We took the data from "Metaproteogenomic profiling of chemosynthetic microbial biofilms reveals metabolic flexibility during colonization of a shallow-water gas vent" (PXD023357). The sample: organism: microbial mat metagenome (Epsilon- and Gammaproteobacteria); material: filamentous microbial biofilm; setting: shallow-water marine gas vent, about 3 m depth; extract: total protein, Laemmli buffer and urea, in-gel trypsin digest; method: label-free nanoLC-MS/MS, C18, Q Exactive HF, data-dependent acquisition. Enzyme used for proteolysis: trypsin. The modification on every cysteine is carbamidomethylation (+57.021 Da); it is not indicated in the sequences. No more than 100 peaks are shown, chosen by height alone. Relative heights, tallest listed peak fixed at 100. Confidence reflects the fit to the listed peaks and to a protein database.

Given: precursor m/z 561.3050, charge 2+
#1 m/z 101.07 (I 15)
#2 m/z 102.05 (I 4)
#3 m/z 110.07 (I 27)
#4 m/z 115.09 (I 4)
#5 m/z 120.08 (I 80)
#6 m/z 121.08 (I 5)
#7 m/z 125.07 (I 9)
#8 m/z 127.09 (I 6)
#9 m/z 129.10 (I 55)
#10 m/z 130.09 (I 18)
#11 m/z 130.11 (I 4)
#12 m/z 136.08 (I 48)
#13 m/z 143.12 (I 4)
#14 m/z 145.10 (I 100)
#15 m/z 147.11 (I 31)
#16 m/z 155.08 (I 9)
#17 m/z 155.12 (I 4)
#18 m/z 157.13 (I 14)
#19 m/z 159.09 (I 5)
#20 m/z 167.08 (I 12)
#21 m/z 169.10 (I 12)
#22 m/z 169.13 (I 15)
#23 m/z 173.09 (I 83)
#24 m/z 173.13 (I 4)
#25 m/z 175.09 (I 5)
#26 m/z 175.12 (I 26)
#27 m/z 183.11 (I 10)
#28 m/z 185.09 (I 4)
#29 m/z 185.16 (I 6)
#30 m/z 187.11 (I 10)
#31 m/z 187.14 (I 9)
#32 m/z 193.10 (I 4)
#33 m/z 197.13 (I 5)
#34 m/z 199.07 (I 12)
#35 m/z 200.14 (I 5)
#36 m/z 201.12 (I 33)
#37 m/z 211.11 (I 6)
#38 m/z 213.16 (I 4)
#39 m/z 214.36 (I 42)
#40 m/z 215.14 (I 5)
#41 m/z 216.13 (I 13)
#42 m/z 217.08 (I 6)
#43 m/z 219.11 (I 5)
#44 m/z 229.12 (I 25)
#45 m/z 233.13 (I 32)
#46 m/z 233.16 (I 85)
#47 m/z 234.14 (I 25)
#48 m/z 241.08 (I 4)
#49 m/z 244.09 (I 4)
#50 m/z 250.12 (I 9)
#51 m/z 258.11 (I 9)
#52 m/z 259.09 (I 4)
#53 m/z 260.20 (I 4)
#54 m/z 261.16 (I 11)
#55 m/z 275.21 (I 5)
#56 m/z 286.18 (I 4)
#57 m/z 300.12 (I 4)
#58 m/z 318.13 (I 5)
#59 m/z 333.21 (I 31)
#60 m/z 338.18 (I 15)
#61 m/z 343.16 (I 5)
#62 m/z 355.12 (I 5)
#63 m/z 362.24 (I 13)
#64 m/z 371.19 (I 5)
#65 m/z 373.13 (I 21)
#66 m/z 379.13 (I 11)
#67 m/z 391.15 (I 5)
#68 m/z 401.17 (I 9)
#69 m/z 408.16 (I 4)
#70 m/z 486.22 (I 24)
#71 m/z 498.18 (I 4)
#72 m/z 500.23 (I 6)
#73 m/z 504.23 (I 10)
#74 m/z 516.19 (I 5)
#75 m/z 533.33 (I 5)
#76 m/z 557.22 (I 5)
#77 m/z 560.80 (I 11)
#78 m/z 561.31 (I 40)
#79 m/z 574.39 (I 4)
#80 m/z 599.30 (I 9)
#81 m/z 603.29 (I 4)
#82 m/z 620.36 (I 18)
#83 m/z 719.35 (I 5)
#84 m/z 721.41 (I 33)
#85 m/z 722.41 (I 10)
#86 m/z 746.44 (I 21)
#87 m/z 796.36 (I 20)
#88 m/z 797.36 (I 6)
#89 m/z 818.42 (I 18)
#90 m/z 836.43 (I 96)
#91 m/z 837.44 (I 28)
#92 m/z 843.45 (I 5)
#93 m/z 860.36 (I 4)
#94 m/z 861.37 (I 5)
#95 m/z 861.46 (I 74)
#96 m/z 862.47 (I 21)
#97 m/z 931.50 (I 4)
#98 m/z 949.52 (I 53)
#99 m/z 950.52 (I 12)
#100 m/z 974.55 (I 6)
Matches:
* TAIDTSSIVSK - 0.99
Modified residues: none; Molecular formula: C47H84N12O19; Share of listed intensity explained: 41%; Observed mass: 1120.595 Da; Order not shown by the fragments: T1-A2, S7-I8
Annotation: 129.10 y1-H2O+, 130.09 y1-NH3+, 130.11 y1-H2O+ isotope, 145.10 a2+, 147.11 y1+, 155.08 b2-H2O+, 173.09 b2+, 216.13 y2-H2O+, 234.14 y2+, 286.18 b3+, 333.21 y3+, 391.15 int. DTSS, 533.33 y5+, 561.31 precursor++, 620.36 y6+, 721.41 y7+, 722.41 y7+ isotope, 818.42 y8-H2O+, 836.43 y8+, 837.44 y8+ isotope, 931.50 y9-H2O+, 949.52 y9+, 950.52 y9+ isotope